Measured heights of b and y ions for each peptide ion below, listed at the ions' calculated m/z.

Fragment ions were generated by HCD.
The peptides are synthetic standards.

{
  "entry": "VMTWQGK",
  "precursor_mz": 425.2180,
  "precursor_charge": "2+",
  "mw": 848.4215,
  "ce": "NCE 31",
  "mz": [147.113, 204.134, 231.116, 332.193, 518.272, 619.320, 750.360],
  "ab": [0.119, 0.180, 0.179, 0.464, 0.257, 1.000, 0.400],
  "ann": ["y1", "y2", "b2", "y3", "y4", "y5", "y6"]
}

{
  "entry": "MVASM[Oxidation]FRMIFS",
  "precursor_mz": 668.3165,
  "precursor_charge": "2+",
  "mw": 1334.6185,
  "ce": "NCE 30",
  "mz": [106.050, 231.116, 253.118, 302.153, 420.199, 485.719, 542.261, 615.795, 653.344, 800.412, 839.390, 947.448, 1034.480, 1083.515, 1105.517, 1204.585],
  "ab": [0.157, 0.711, 1.000, 0.230, 0.097, 0.122, 0.527, 0.104, 0.063, 0.109, 0.055, 0.114, 0.324, 0.738, 0.730, 0.065],
  "ann": ["y1", "b2", "y2", "b3", "b7²⁺", "b8²⁺", "b9²⁺", "b10²⁺", "y5", "y6", "b7", "y7", "y8", "b9", "y9", "y10"]
}

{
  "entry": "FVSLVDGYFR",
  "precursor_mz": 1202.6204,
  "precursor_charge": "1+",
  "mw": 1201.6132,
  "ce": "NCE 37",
  "mz": [175.119, 247.144, 322.187, 334.176, 447.260, 485.251, 542.272, 657.299],
  "ab": [0.257, 0.213, 0.055, 0.251, 0.046, 0.026, 1.000, 0.041],
  "ann": ["y1", "b2", "y2", "b3", "b4", "y3", "y4", "y5"]
}

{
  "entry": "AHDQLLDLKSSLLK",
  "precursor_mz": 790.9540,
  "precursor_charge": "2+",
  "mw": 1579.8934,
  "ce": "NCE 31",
  "mz": [147.113, 209.103, 260.197, 324.130, 452.189, 460.313, 547.345, 565.273, 565.363, 675.440, 678.357, 686.906, 717.901, 755.435, 788.524, 793.384, 903.551, 906.468, 1016.635, 1129.719, 1257.778, 1372.805],
  "ab": [0.294, 1.000, 0.176, 0.431, 0.294, 0.077, 0.211, 0.444, 0.039, 0.177, 0.296, 0.083, 0.073, 0.313, 0.303, 0.308, 0.319, 0.265, 0.398, 0.230, 0.180, 0.490],
  "ann": ["y1", "b2", "y2", "b3", "b4", "y4", "y5", "b5", "y10²⁺", "y6", "b6", "y12²⁺", "b13²⁺", "y13²⁺", "y7", "b7", "y8", "b8", "y9", "y10", "y11", "y12"]
}

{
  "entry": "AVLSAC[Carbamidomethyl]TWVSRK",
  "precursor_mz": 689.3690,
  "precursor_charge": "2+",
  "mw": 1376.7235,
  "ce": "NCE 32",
  "mz": [147.113, 171.113, 284.197, 371.229, 390.246, 489.314, 504.258, 547.774, 604.316, 675.394, 776.441, 936.472, 1007.509, 1094.541],
  "ab": [0.674, 0.693, 0.120, 0.118, 0.171, 0.155, 0.252, 0.542, 1.000, 0.104, 0.349, 0.584, 0.607, 0.900],
  "ann": ["y1", "b2", "b3", "b4", "y3", "y4", "y8²⁺", "y9²⁺", "y10²⁺", "y5", "y6", "y7", "y8", "y9"]
}

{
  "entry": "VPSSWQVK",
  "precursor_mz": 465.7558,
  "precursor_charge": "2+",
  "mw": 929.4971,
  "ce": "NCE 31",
  "mz": [147.113, 197.128, 246.181, 280.663, 284.160, 374.240, 416.222, 560.319, 647.351, 685.330, 734.383, 831.436],
  "ab": [0.083, 0.067, 0.051, 0.003, 0.007, 0.043, 1.000, 0.068, 0.224, 0.060, 0.629, 0.283],
  "ann": ["y1", "b2", "y2", "y4²⁺", "b3", "y3", "y7²⁺", "y4", "y5", "b6", "y6", "y7"]
}

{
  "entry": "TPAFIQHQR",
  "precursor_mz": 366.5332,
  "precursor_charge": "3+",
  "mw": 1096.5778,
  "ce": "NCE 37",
  "mz": [175.119, 199.108, 220.622, 303.178, 341.193, 414.727, 440.236, 568.295, 681.379, 828.448, 899.485],
  "ab": [0.786, 0.153, 0.096, 0.377, 0.109, 0.115, 0.663, 1.000, 0.599, 0.188, 0.148],
  "ann": ["y1", "b2", "y3²⁺", "y2", "y5²⁺", "y6²⁺", "y3", "y4", "y5", "y6", "y7"]
}

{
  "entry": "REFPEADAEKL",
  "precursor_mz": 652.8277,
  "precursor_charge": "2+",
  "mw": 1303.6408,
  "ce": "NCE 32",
  "mz": [132.102, 260.197, 286.151, 365.680, 389.239, 423.193, 433.219, 458.712, 460.277, 575.304, 587.280, 646.341, 659.315, 730.352, 845.379, 872.436, 916.416, 1045.458, 1173.553],
  "ab": [0.012, 0.279, 0.017, 0.019, 0.037, 0.049, 0.113, 0.015, 0.079, 0.015, 0.024, 0.020, 0.142, 0.076, 0.647, 0.025, 0.372, 1.000, 0.035],
  "ann": ["y1", "y2", "b2", "b6²⁺", "y3", "b7²⁺", "b3", "b8²⁺", "y4", "y5", "b10²⁺", "y6", "b5", "b6", "b7", "y8", "b8", "b9", "b10"]
}

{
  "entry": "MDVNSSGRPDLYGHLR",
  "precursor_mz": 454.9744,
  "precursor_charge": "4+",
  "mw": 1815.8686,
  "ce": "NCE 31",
  "mz": [175.119, 213.135, 241.645, 247.075, 288.203, 425.262, 437.233, 482.283, 485.759, 592.320, 635.836, 645.347, 679.352, 736.374, 758.431, 970.510],
  "ab": [0.613, 0.065, 0.054, 0.223, 0.136, 0.056, 0.058, 0.332, 0.043, 0.191, 0.395, 0.144, 0.839, 1.000, 0.116, 0.133],
  "ann": ["y1", "y3²⁺", "y4²⁺", "b2", "y2", "y3", "y7²⁺", "y4", "y8²⁺", "y10²⁺", "y11²⁺", "y5", "y12²⁺", "y13²⁺", "y6", "y8"]
}

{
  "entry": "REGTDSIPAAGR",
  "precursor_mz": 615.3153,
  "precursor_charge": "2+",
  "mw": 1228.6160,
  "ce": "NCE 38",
  "mz": [175.119, 232.140, 286.151, 303.178, 343.172, 374.215, 380.185, 428.712, 444.220, 464.230, 471.267, 559.247, 646.279, 671.383, 759.363, 786.410, 856.416, 887.458, 927.453, 944.480, 998.490, 1055.512, 1073.522],
  "ab": [0.440, 0.060, 0.255, 0.055, 0.017, 0.031, 0.021, 0.043, 0.063, 0.014, 0.435, 0.836, 0.348, 1.000, 0.542, 0.091, 0.012, 0.040, 0.135, 0.280, 0.086, 0.153, 0.301],
  "ann": ["y1", "y2", "b2", "y3", "b3", "y4", "b7²⁺", "b8²⁺", "b4", "b9²⁺", "y5", "b5", "b6", "y7", "b7", "y8", "b8", "y9", "b9", "y10", "b10", "b11", "y11"]
}